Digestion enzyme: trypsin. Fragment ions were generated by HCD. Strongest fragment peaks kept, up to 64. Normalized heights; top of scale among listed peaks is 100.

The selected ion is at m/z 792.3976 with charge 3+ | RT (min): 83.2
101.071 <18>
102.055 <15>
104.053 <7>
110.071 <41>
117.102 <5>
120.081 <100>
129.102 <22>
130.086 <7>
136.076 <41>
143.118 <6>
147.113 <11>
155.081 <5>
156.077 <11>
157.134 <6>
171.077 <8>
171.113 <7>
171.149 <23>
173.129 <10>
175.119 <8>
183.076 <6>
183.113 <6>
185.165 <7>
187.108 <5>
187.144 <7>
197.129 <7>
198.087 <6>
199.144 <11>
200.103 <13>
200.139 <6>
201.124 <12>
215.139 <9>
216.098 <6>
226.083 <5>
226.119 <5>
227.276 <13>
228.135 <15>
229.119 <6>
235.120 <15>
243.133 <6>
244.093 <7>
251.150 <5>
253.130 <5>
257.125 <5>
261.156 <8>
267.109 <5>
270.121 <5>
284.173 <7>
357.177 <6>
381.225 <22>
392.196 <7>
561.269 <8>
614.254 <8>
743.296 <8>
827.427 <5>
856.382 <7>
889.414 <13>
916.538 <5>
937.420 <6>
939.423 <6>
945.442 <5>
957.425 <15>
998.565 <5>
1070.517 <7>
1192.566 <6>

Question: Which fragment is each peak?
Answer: 101.071 (imm(Q)), 102.055 (imm(E)), 104.053 (imm(M)), 110.071 (imm(H)), 120.081 (imm(F)), 156.077 (y1+), 183.076 (b2-NH3+), 200.103 (b2+), 257.125 (b3+), 270.121 (y2+), 357.177 (internal INE), 614.254 (y5+), 743.296 (y6+), 827.427 (b8+), 856.382 (y7+), 939.423 (y8-H2O+), 957.425 (y8+), 1070.517 (y9+), 1192.566 (b11+)

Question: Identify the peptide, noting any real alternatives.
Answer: AQGINETLFM[Oxidation]ALITLESQENH, probability 0.90

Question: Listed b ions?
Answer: b2, b3, b8 and b11.

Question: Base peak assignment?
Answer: Peak m/z 120.081 -> imm(F): the immonium ion of phenylalanine.

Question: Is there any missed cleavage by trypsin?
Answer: There are none.